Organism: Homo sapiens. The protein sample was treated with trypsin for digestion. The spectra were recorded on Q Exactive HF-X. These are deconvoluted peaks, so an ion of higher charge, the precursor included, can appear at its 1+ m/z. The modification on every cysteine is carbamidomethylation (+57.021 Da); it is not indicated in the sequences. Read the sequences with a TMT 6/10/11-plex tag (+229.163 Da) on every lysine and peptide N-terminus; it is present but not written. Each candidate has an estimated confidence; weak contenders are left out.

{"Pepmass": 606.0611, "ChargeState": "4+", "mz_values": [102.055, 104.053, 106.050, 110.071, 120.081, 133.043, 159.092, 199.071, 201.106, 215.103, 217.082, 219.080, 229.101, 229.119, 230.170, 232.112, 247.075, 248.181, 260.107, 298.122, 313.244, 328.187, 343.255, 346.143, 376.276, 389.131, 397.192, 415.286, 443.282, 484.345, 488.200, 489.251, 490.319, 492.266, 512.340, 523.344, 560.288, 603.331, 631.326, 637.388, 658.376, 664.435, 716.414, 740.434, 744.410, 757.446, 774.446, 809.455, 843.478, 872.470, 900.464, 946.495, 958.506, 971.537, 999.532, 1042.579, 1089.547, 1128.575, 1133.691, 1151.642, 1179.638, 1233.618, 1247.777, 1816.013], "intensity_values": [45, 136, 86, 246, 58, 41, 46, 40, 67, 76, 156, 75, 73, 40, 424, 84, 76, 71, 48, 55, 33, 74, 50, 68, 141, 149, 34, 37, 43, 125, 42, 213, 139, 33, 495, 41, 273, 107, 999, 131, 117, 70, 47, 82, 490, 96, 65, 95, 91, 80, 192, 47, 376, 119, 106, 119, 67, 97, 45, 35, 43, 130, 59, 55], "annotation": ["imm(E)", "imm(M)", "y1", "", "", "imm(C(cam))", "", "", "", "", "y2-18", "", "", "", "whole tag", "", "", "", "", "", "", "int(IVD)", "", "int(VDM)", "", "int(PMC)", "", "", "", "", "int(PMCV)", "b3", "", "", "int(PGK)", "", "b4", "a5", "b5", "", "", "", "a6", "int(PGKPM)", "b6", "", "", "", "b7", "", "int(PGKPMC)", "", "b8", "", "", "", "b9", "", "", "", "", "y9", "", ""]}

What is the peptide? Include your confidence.
* SGDAAIVDMVPGKPMCVES | 99%